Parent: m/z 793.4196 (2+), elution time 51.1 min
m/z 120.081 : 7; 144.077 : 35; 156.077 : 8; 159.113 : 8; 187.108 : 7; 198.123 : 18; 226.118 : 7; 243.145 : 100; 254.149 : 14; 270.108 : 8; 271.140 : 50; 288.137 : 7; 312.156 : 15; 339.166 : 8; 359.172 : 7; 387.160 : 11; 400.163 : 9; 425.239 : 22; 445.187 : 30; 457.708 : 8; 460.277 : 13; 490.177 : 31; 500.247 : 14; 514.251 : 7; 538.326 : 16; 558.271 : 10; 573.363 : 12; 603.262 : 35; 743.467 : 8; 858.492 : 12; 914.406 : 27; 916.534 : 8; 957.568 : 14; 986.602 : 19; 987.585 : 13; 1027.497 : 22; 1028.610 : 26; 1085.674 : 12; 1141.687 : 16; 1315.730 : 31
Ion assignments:
mz,ion
490.177,b4
603.262,b5
914.406,b8
1027.497,b9
Candidate: [+57.0215]-SSEELPVDIILASVG, probability 25%; SSE[+57.0215]ELPVDIILASVG, probability 5%; SSEE[+57.0215]LPVDIILASVG, probability 5%
Observed mass: 1584.825 Da

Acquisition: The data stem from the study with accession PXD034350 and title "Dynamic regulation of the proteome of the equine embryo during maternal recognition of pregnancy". Organism of origin: Equus caballus. Recorded for this sample: material: embryo (conceptus). Digestion protease: trypsin. Fragment spectra were generated by HCD and measured on Q Exactive HF.